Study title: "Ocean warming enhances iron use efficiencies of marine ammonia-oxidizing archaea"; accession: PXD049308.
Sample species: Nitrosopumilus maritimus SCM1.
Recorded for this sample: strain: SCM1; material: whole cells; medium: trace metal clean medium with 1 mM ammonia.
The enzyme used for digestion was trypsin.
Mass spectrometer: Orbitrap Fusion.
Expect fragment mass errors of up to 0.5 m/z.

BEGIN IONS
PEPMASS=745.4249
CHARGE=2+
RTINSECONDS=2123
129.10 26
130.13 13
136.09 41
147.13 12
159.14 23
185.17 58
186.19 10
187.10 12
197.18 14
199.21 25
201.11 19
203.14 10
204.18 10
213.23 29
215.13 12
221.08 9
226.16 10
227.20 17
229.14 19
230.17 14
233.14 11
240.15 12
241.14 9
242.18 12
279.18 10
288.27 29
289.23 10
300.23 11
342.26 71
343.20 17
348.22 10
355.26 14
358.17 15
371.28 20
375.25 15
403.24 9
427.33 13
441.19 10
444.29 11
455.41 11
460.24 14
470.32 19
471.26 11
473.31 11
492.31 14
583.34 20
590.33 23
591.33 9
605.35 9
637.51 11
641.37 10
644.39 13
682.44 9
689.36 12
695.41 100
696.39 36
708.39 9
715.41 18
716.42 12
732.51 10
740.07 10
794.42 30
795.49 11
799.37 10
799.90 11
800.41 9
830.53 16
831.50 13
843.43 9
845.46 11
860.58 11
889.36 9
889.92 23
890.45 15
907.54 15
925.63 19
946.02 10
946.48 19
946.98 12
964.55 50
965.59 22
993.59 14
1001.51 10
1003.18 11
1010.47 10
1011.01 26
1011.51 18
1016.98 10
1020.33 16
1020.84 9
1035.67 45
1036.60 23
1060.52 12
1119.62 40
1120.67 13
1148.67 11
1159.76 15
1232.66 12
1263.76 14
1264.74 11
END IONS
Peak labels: 147.13 [y1 +K]; 204.18 [y2 +G]; 470.32 [y4 +HE]; 695.41 [y7 +PGA]; 348.22 [y7^2]; 794.42 [y8 +V]; 907.54 [y9 +L]; 964.55 [y10 +G]; 1035.67 [y11 +A]; 1148.67 [y12 +I]; 1263.76 [y13 +D]; 227.20 [b2 +LI]; 342.26 [b3 +D]; 455.41 [b4 +I]; 583.34 [b6 +AG]; 129.10 [y1-18]; 187.10 [y2-17]; 890.45 [y9-17]; 946.48 [y10-18]; 199.21 [a2]; 427.33 [a4]; 965.59 [y10+i]; 1036.60 [y11+i]; 1264.74 [y13+i]
Call: LIDIAGLVPGAHEGK [near certain, 99%]
Modified residues: none
Intensity explained: 35%
From protein: GTP-binding protein HSR1-related (Nmar_1534, A9A4X6)
Taxon: Nitrosopumilus maritimus